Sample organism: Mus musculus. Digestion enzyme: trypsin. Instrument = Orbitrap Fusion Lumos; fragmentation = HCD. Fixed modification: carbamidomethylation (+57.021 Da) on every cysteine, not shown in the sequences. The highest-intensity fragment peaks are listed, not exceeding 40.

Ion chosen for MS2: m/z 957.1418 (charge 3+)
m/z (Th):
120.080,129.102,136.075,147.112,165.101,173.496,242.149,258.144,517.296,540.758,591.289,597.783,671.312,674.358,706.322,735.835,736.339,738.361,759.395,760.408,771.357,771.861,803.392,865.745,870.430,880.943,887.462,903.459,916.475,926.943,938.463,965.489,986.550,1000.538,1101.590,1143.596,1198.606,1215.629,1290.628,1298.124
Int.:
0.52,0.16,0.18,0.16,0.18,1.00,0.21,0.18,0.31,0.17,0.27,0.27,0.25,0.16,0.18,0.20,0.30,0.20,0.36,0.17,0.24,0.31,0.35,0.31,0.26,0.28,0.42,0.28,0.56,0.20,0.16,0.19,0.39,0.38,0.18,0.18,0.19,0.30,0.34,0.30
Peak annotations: immonium F at 120.08, y_1-H2O at 129.10, y_1 at 147.11, internal-IQ at 242.15, y_2-H2O at 258.14, y_4 at 517.30, b_10++ at 540.76, b_6 at 591.29, b_11++ at 597.78, b_12++ at 671.31, b_13++ at 735.84, b_13++ isotope at 736.34, b_7 at 738.36, y_6 at 759.40, b_14++ at 771.36, b_14++ isotope at 771.86, y_7-NH3 at 870.43, y_7 at 887.46, b_17-NH3++ at 926.94, b_9 at 965.49, y_8 at 1000.54, y_9 at 1101.59, y_10-NH3 at 1198.61, y_10 at 1215.63
Potential peptides: {"PAGEHVFQVDNFEALNTIQNQLQEK": "99%"}
Share of listed intensity explained: 55%
Precursor neutral mass: 2868.404 Da
Order taken from the database: P1-V6, Q8-V9, N20-Q21, L22-E24